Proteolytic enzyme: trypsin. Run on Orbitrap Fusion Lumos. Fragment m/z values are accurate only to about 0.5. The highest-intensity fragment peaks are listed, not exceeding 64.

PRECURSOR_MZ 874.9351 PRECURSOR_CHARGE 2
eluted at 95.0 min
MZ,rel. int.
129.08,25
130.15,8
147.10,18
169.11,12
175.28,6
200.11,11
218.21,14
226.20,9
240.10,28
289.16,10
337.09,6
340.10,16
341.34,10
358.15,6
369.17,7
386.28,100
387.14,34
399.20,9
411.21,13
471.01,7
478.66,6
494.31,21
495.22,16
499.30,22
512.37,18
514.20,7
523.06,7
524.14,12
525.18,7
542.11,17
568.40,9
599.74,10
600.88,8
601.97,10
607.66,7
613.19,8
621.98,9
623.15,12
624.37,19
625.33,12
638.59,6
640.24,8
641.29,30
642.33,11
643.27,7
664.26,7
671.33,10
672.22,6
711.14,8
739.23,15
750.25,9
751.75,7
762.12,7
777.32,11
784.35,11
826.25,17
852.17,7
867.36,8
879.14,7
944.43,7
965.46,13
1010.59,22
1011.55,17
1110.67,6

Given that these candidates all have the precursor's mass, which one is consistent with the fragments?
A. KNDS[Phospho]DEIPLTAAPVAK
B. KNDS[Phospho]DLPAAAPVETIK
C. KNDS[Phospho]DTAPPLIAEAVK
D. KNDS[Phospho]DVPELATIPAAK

Best fit: D
A count of matched b and y ions gives 7 for A, 5 for B, 5 for C and 15 for D.

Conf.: 99%
Matched peaks:
129.08	y1-H2O
147.10	y1
200.11	y2-H2O
218.21	y2
226.20	b2-NH3
289.16	y3
340.10	b3-H2O
358.15	b3
369.17	y4-NH3
386.28	y4
387.14	y4 isotope
499.30	y5
525.18	b4
542.11	b5-H3PO4
623.15	b5-NH3
640.24	b5
641.29	b6-H3PO4
642.33	b6-H3PO4 isotope
671.33	y7
739.23	b6
762.12	y15-H3PO4++
784.35	y8
867.36	b8-H3PO4
965.46	b8
1010.59	y10
1011.55	y10 isotope